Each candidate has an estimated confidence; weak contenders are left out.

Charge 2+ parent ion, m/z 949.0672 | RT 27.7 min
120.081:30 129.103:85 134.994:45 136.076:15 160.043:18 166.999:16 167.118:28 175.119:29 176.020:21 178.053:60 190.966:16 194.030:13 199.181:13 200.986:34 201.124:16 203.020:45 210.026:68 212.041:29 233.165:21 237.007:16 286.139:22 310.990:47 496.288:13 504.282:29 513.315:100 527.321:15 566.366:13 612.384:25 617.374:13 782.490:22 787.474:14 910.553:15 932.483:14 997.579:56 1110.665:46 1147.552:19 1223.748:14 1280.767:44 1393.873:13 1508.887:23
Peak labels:
175.119 y1 +R
513.315 y4 +PLQ
612.384 y5 +V
782.490 y7 +AV
910.553 y8 +Q
997.579 y9 +S
1110.665 y10 +L
1223.748 y11 +L
1280.767 y12 +G
1508.887 y14 +DL
504.282 b4
617.374 b5 +L
787.474 b7 +GL
496.288 y4-NH3
233.165 a2
201.124 int LS
286.139 int DLG
120.081 imm F
Suggested sequence: FLKDLGLLSQAVVPLQR, probability 99%
Theoretical neutral mass: 1896.1197 Da
Precursor mass error: +0.1 ppm
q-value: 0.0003
Source protein: Nephrocystin-3 (Nphp3, Q7TNH6)
Residues: 947-963
Organism: Mus musculus
Measured neutral mass: 1896.120 Da

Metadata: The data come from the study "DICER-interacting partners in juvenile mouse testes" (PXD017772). Material from Mus musculus was analysed. Experimental condition: material: testis lysate; time: 17-18 days postpartum; treatment: anti-DICER immunoprecipitation; extract: immunoprecipitate, on-bead trypsin digest. Proteins were cut into peptides with trypsin. Instrument: Q Exactive HF-X; fragmentation: HCD.